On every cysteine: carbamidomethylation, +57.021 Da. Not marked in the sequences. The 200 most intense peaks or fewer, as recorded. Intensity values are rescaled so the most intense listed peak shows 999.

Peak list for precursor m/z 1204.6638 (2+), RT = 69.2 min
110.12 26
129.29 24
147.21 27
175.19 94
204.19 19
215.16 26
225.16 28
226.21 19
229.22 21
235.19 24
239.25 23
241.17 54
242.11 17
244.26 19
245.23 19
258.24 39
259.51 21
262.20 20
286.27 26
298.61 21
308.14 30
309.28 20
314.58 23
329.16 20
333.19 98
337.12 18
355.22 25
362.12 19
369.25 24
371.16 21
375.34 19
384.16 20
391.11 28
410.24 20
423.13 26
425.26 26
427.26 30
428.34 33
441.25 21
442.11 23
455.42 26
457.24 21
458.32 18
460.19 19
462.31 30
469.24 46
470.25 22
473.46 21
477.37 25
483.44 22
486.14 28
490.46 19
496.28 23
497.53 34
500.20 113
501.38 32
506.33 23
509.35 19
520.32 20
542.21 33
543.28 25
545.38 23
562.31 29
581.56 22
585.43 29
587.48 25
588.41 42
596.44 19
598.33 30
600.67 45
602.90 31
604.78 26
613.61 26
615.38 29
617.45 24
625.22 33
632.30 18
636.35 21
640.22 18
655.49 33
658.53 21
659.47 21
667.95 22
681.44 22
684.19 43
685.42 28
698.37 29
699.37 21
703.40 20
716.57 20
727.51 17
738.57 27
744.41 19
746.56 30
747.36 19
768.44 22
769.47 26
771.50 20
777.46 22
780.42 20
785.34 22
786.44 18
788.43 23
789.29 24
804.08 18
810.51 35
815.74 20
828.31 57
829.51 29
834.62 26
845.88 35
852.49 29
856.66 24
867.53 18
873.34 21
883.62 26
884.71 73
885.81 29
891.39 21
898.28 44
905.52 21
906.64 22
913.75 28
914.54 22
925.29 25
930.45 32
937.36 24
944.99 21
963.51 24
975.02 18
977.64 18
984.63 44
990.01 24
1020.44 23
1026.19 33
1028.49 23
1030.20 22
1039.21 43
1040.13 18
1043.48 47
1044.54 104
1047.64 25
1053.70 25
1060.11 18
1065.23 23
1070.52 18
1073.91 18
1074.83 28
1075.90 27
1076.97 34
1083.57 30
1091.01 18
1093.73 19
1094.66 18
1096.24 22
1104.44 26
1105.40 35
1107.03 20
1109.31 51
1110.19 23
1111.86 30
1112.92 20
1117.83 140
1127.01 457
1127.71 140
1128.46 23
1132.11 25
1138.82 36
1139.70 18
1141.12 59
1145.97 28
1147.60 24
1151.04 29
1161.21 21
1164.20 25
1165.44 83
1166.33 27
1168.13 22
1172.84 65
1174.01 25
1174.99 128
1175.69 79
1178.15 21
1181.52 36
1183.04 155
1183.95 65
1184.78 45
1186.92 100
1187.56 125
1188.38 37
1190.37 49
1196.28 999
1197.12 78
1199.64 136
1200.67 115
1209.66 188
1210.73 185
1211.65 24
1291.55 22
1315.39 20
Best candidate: TRLEIATVPLDSGARPVLGEASR 0.99
PTMs: none
Monoisotopic mass: 2407.3183 Da
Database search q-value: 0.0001
Order not shown by the fragments: T1-R2, I5-D11, S12-A14, R15-G19, A21-S22
Fragment ions:
y1	175.19
b2-NH3	241.17
b2	258.24
y3	333.19
b3	371.16
y4	462.31
b4	500.20
b4 M+1	501.38
b7-NH3	768.44
b9-H2O	963.51
y9	984.63
b22^2+	1117.83
y12	1199.64
y12 M+1	1200.67
b11	1209.66

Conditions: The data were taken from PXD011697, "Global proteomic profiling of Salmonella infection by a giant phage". Sample details: organism: Salmonella enterica serovar Typhimurium; material: cells; medium: M9CA medium with glucose. Digestion protease: trypsin. Instrument | Orbitrap Fusion Lumos. Fragment masses are of low resolution, good to about 0.5 m/z.